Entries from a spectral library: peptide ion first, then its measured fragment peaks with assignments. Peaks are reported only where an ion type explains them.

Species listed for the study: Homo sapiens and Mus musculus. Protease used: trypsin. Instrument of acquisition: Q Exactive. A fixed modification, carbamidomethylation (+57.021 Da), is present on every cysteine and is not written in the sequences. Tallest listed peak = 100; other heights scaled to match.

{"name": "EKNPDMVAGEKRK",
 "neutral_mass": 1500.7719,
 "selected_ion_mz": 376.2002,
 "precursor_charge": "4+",
 "peaks": [[104.053, 31, "immonium M"], [129.102, 68, "y1-H2O"], [130.086, 7, "y1-NH3"], [143.118, 8, "internal VA-CO"], [147.113, 20, "y1"], [171.112, 7, "internal VA"], [203.121, 24, "internal MV-CO"], [213.087, 10, "internal PD"], [231.116, 11, "internal MV"], [240.134, 31, "b2-H2O"], [247.074, 7, "internal DM"], [271.675, 5, "y4-H2O++"], [283.632, 6, "b5-H2O++"], [303.213, 6, "y2"], [309.189, 25, "y5++"], [335.703, 6, "y6-H2O++"], [344.708, 100, "y6++"], [354.176, 28, "b3-H2O"], [372.187, 7, "b3"], [394.242, 46, "y7++"], [431.307, 17, "y3"], [434.203, 10, "b8-H2O++"], [451.226, 6, "b4-H2O"], [459.763, 40, "y8++"], [517.276, 13, "y9++"], [566.256, 28, "b5-H2O"], [591.289, 13, "b11-H2O++"], [617.369, 31, "y5"], [688.409, 34, "y6"]]}
Confidence: confident, 99%